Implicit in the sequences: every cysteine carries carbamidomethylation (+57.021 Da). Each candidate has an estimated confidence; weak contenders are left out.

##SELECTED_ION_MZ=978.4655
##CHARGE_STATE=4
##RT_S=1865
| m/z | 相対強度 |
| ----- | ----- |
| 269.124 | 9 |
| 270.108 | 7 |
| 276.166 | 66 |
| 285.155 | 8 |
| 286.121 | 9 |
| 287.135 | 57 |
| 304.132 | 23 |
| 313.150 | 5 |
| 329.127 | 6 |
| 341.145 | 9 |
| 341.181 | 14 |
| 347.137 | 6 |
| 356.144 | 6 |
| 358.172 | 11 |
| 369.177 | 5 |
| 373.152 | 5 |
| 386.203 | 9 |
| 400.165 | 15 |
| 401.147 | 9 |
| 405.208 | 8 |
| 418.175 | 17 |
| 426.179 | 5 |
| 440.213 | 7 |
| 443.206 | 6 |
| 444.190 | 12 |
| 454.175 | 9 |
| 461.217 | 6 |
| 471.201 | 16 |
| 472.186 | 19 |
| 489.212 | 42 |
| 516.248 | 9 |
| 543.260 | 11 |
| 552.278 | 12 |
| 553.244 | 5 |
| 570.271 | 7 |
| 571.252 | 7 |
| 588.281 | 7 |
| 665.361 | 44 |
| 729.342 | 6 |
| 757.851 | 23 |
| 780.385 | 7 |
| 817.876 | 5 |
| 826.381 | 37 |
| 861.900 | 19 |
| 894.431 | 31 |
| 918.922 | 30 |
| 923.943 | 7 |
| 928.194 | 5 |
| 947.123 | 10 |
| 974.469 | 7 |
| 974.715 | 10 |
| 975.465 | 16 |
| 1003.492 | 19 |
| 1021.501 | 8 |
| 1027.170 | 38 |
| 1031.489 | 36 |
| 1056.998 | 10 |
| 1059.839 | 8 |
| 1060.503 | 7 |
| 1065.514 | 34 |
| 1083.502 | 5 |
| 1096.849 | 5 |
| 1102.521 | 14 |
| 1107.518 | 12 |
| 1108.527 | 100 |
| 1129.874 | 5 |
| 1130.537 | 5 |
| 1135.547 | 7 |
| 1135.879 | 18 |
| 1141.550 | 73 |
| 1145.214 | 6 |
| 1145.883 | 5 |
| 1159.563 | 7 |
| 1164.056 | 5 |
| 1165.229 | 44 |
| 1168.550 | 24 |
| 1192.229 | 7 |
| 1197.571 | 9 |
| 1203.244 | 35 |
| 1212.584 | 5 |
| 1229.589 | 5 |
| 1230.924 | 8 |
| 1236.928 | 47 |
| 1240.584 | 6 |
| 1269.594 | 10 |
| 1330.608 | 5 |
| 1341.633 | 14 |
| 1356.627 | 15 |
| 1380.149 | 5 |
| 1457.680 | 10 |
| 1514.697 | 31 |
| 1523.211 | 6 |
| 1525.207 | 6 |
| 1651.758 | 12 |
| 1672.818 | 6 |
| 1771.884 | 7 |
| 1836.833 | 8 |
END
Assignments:
1108.527 → y29+++
1141.550 → y30+++
276.166 → y2
287.135 → int(TNA)
1236.928 → y33+++
1165.229 → y31+++
665.361 → y5
489.212 → b5
1027.170 → y27+++
826.381 → y14++
1031.489 → y8
1203.244 → y32+++
1065.514 → y28+++
1514.697 → y13
894.431 → y7
918.922 → y16++
1168.550 → y9
757.851 → y13++
304.132 → b3
472.186 → b5-NH3
1003.492 → y26+++
861.900 → y15++
418.175 → b4
975.465 → y17++
471.201 → b5-H2O
400.165 → b4-H2O
1356.627 → y11
1341.633 → y23++
552.278 → y4
1651.758 → y14
1107.518 → y19++
1269.594 → y10
1457.680 → y12
1056.998 → y18++
386.203 → int(TNAV)
401.147 → b4-NH3
286.121 → b3-H2O
269.124 → int(TNA-H2O)
516.248 → y8++
285.155 → int(NAV)
405.208 → y3
1836.833 → y16
571.252 → b6-NH3
780.385 → y6
588.281 → b6
570.271 → b6-H2O
347.137 → int(MTN)
461.217 → a5
329.127 → int(MTN-H2O)
356.144 → int(PEE)
729.342 → y12++
1229.589 → b12
1164.056 → y20++
817.876 → y14-NH3++
Assignment: AMTNAVEDAGIRPEEITYINAHGTSTHHNDLFETR, 99%
Mods: none; Formula: C166H256N50O58S; Calculated mass: 3909.8340 Da; Error: -0.3 ppm; Intensity explained: 79%; Protein: 3-oxoacyl-[acyl-carrier-protein] synthase 2 (fabF, A0AAQ2Z629); Position in protein: 281-315; Taxon: Roseburia intestinalis; Precursor neutral mass: 3909.833 Da; Order not fixed by the main ion series: A1-M2, G10-R12, P13-E15, T34-R35

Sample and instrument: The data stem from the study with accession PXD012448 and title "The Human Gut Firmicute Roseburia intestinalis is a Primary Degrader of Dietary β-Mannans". The origin of the sample is Roseburia intestinalis L1-82. Mid-exponential cultures; bead-beating lysis, TCA precipitation, SDS-PAGE cut into five slices, in-gel tryptic digestion, C18 ZipTip desalting; nanoLC-MS/MS on Q Exactive; MaxQuant label-free quantification. Experimental condition: strain: L1-82; genome: PRJNA30005; medium: YCFA with 0.5% glucose; time: mid-exponential phase. Proteolysis: trypsin. The fragmentation method was HCD, and the measurements were made on Q Exactive.